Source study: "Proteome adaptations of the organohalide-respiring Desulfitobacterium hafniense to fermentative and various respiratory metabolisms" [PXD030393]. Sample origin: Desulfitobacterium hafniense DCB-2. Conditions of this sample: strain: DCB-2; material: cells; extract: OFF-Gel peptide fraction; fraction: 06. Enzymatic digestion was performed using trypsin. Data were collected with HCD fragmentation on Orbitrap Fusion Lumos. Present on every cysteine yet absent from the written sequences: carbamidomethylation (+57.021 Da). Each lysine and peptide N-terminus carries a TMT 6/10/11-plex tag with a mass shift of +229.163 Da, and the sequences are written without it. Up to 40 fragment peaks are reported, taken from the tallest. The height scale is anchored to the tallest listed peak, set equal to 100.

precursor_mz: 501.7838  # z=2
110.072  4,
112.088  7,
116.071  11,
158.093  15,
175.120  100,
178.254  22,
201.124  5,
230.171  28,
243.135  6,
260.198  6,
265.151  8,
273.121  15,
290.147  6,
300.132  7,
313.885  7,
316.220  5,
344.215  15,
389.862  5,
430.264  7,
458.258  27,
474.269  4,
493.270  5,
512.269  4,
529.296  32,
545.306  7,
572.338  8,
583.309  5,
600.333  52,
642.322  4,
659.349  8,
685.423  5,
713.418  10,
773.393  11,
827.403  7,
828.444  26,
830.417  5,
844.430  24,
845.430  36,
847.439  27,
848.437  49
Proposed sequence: NNAAIDR (99%)
Modified residues: only the fixed ones
Elemental formula: C38[13C]4H72N13[15N]O14
Theoretical neutral mass: 1001.5457 Da
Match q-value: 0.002
From protein: Pyruvate:ferredoxin oxidoreductase (Dhaf_0054, B8FY18)
Neutral mass: 1001.553 Da
Peptide ends: one end was not made by the enzyme
Order taken from the database: none
Assigned peaks:
110.072  4 n/a,
112.088  7 Imm-R-NH3,
116.071  11 n/a,
158.093  15 y1-NH3,
175.120  100 y1,
178.254  22 n/a,
201.124  5 n/a,
230.171  28 intact tag,
243.135  6 n/a,
260.198  6 n/a,
265.151  8 n/a,
273.121  15 y2-NH3,
290.147  6 y2,
300.132  7 n/a,
313.885  7 n/a,
316.220  5 a1,
344.215  15 b1,
389.862  5 n/a,
430.264  7 a2,
458.258  27 b2,
474.269  4 y4,
493.270  5 parent-NH3^2+,
512.269  4 b3-NH3,
529.296  32 b3,
545.306  7 y5,
572.338  8 a4,
583.309  5 b4-NH3,
600.333  52 b4,
642.322  4 y6-NH3,
659.349  8 y6,
685.423  5 a5,
713.418  10 b5,
773.393  11 n/a,
827.403  7 n/a,
828.444  26 b6,
830.417  5 n/a,
844.430  24 n/a,
845.430  36 n/a,
847.439  27 n/a,
848.437  49 n/a